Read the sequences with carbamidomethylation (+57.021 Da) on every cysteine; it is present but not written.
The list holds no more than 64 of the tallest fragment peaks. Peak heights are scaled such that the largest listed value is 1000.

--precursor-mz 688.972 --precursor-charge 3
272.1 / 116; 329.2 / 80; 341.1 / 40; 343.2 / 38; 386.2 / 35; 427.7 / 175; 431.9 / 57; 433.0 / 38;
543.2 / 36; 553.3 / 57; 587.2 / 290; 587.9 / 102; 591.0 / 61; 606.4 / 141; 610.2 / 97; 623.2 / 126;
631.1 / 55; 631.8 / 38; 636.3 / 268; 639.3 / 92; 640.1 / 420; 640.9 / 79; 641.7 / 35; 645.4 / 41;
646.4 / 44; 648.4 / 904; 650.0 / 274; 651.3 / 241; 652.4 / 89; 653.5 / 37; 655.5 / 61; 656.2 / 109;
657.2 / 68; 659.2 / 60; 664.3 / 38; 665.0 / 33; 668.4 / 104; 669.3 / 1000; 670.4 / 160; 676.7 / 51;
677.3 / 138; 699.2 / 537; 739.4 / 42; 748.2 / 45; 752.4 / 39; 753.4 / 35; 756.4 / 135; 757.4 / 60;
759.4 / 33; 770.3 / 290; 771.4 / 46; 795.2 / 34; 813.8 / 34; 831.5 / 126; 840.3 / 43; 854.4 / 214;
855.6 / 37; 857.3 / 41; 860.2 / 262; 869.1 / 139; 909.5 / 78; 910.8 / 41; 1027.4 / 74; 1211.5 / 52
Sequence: NDVGPSVTPENTPFGGGS(+79.97)PR (0.99)
Chemical formula: C84H130N25O34P; Theoretical neutral mass: 2063.8950 Da; Matched intensity: 58%
Interpreted peaks: 272.1: y_2, 329.2: b_3, 341.1: y_3-H3PO4, 386.2: b_4, 427.7: y_8^2, 606.4: b_12^2, 610.2: y_6, 639.3: y_12-H2O^2, 648.4: y_12^2, 650.0: y_13-H3PO4^2, 656.2: parent-H3PO4^3, 669.3: b_7, 670.4: b_7 M+1, 699.2: y_13^2, 752.4: b_8-H2O, 756.4: y_8-H3PO4, 770.3: b_8, 771.4: b_8 M+1, 831.5: y_16-H2O^2, 840.3: y_16^2, 854.4: y_8, 855.6: y_8 M+1, 869.1: y_17^2, 1211.5: b_12

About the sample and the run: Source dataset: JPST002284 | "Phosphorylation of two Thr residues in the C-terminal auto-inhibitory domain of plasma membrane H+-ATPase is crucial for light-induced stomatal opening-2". The biological material was derived from Arabidopsis thaliana. Conditions of this sample: material: guard cell protoplasts; extract: phosphopeptide enrichment (HAMMOC titania). The sample was digested using trypsin. The instrument was LTQ Orbitrap. Expect fragment mass errors of up to 0.5 m/z.